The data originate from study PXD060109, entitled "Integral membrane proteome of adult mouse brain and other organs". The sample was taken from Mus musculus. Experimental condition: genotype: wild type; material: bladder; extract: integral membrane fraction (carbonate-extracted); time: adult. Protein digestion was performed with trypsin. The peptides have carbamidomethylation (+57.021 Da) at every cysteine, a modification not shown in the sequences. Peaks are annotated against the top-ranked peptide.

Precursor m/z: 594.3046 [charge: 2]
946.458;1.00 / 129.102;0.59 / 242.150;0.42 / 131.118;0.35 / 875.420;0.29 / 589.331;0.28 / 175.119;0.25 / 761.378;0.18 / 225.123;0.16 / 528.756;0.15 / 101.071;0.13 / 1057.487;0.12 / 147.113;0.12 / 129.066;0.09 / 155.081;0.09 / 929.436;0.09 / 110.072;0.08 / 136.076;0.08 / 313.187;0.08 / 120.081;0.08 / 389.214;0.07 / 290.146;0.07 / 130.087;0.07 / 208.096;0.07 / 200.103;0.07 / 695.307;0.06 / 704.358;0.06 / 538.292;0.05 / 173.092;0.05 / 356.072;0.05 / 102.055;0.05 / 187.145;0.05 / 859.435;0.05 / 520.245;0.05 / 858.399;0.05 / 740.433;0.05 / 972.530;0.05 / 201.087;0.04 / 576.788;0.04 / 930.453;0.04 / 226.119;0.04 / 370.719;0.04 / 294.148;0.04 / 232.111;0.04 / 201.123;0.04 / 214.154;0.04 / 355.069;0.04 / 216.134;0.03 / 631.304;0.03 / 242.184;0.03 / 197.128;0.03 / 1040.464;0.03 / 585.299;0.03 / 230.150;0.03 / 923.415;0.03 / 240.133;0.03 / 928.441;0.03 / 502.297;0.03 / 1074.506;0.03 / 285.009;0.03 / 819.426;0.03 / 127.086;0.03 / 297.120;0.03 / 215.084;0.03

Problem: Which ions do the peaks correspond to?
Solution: imm(Q) (101.07); y1 (175.12); internal-QA (200.10); internal-SL (201.12); a2 (214.15); b2-NH3 (225.12); b2 (242.15); y2 (290.15); b3 (313.19); y3 (389.21); y4 (502.30); y10-H2O++ (528.76); precursor-H2O++ (585.30); y5 (589.33); y6 (704.36); y7 (761.38); y8-NH3 (858.40); y8 (875.42); y9-H2O (928.44); y9-NH3 (929.44); y9 (946.46); y10-NH3 (1057.49)

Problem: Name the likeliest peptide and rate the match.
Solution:
1. LQANGDSLVDR | very high

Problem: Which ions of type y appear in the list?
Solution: y1, y2, y3, y4, y5, y6, y7, y8 and y9.

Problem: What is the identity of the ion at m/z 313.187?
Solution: The peak at m/z 313.187 belongs to b3, i.e. the first 3 residues (LQA), charge 1+.

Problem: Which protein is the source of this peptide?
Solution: Collectin-12 (Colec12, Q8K4Q8), residues 139 to 149.